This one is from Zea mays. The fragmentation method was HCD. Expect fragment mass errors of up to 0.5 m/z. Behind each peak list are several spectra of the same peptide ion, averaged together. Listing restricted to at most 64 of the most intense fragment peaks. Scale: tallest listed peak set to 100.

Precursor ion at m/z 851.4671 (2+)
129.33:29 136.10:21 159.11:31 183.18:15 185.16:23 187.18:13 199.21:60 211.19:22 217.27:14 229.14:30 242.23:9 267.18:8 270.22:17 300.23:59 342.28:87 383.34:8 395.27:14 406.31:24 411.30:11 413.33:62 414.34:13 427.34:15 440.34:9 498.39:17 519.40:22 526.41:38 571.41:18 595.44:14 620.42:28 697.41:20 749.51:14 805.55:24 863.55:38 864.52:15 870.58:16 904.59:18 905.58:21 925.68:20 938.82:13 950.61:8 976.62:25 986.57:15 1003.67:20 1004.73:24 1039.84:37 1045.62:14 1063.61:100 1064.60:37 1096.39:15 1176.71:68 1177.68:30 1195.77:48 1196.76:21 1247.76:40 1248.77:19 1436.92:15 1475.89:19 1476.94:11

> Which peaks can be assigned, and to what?
1063.61 (y10), 342.28 (b3), 1176.71 (y11), 199.21 (a2), 1247.76 (y12), 863.55 (y8), 526.41 (b5), 1064.60 (y10 isotope), 1177.68 (y11 isotope), 620.42 (y6), 976.62 (y9), 406.31 (y4), 519.40 (y5), 925.68 (a9), 1248.77 (y12 isotope), 1475.89 (y14), 498.39 (a5), 427.34 (a4), 864.52 (y8 isotope), 217.27 (y2-NH3), 749.51 (y7), 1045.62 (y10-H2O), 1476.94 (y14 isotope)

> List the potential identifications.
LIDLAISINETLGDSK (prob. 0.99)